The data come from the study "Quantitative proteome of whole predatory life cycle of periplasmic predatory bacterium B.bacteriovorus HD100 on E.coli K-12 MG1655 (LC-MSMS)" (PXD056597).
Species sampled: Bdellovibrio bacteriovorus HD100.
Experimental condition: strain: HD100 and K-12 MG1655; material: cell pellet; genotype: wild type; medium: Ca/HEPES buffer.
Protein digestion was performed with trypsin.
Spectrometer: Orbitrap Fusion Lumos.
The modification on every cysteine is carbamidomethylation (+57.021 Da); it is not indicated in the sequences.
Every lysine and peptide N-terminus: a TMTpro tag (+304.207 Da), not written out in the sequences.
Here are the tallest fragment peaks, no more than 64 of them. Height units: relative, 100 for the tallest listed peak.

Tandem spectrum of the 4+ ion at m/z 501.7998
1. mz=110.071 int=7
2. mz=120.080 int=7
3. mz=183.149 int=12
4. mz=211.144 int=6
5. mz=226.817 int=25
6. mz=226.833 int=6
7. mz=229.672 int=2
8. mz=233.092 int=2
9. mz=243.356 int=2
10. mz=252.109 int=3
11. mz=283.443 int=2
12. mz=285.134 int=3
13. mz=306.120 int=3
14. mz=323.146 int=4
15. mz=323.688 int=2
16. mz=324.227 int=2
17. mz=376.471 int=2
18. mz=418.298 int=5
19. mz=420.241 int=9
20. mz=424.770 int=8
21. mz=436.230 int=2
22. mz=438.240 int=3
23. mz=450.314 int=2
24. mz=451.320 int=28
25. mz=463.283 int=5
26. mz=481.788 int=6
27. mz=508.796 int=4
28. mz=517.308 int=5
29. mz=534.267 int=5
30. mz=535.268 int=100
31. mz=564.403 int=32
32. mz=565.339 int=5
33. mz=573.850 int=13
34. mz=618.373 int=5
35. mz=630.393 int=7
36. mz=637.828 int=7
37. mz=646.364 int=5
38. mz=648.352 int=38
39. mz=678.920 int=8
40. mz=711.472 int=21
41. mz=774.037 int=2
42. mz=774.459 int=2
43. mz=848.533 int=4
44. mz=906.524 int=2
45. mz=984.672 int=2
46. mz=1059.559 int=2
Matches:
#1 DDIPLLANHFLK	0.99
Calculated monoisotopic mass: 2003.1701 Da
Precursor mass error: +0.0 ppm
Share of listed intensity explained: 79%
Bonds covered: 11 of 11
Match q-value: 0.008
Protein match: Regulator protein pilR (pilR, Q6MMW0)
Organism: Bdellovibrio bacteriovorus
Ion assignments: imm H 110.071; imm F 120.080; int IP-28 183.149; int IP 211.144; int NH 252.109; int HF 285.134; int ANH 323.146; int IPL 324.227; b_1 420.241; y_4(2+) 424.770; int LANH 436.230; y_1 451.320; y_5(2+) 481.788; y_6-17(2+) 508.796; y_6(2+) 517.308; b_2 535.268; y_2 564.403; y_7-17(2+) 565.339; y_7(2+) 573.850; y_8(2+) 630.393; int PLLANH 646.364; b_3 648.352; y_9(2+) 678.920; y_3 711.472; y_4 848.533